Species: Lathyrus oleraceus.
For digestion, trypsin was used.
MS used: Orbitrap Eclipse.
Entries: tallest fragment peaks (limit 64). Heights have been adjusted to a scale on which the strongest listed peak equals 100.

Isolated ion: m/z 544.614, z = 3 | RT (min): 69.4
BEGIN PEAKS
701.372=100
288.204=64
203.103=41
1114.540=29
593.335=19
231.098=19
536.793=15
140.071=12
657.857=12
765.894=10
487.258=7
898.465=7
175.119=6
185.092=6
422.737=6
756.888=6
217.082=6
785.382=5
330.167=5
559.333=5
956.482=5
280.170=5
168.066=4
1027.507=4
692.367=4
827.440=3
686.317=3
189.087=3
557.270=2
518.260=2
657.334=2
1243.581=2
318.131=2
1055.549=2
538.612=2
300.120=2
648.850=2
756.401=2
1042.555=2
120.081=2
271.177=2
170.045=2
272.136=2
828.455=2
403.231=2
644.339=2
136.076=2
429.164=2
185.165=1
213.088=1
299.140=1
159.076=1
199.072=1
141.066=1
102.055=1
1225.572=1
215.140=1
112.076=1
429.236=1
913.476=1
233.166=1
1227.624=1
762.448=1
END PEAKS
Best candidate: TESELVEAVDRDLR
P(correct): 0.99
Mods: none | Chemical formula: C67H114N20O27 | Theoretical neutral mass: 1630.8162 Da | Explained intensity: 78% | Bonds covered: 11 of 13 | Protein: Protoporphyrinogen oxidase (KIW84_064321, A0A9D5A5Z7) | Organism: Pisum sativum | Order not fixed by the main ion series: A8-D10
Assignments: y12++ = 701.372, y2 = 288.204, a2 = 203.103, y10++ = 593.335, b2 = 231.098, y9++ = 536.793, y11++ = 657.857, y13++ = 765.894, y8++ = 487.258, y1 = 175.119, y7++ = 422.737, y13-H2O++ = 756.888, int ES = 217.082, int SEL = 330.167, y4 = 559.333, y8-NH3 = 956.482, y4++ = 280.170, y12-H2O++ = 692.367, y7-NH3 = 827.440, int ES-CO = 189.087, y5-NH3 = 657.334, b3 = 318.131, y9-NH3 = 1055.549, prec-H2O+++ = 538.612, b3-H2O = 300.120, y11-H2O++ = 648.850, y6-NH3 = 756.401, y2-NH3 = 271.177, int DR = 272.136, y3 = 403.231, b4-H2O = 429.164, b2-H2O = 213.088, int ES-H2O = 199.072, immonium E = 102.055, int SELV = 429.236